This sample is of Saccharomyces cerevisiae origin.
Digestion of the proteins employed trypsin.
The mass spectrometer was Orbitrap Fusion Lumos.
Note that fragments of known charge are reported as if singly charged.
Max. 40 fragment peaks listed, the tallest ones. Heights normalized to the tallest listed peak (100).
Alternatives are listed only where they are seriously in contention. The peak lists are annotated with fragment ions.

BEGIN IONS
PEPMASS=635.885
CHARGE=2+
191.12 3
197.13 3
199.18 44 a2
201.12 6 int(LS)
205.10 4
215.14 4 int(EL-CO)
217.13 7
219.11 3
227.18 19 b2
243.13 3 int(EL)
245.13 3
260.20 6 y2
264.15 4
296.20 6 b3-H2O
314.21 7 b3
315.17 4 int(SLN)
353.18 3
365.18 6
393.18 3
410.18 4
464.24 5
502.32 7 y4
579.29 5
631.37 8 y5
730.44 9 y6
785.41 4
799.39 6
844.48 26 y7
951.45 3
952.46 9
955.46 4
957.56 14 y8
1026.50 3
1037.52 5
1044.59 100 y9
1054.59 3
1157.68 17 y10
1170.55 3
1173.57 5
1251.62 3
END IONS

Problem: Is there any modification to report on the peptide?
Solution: None to report.

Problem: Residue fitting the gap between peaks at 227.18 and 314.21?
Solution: The observed gap, 87.03, agrees with the residue mass of serine (S), 87.03.

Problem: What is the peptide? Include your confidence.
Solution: ILSLNVELELK (99%)

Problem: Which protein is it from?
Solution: T-complex protein 1 subunit eta (CCT7, P42943), residues 241 to 251.

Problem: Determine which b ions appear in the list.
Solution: b2 and b3.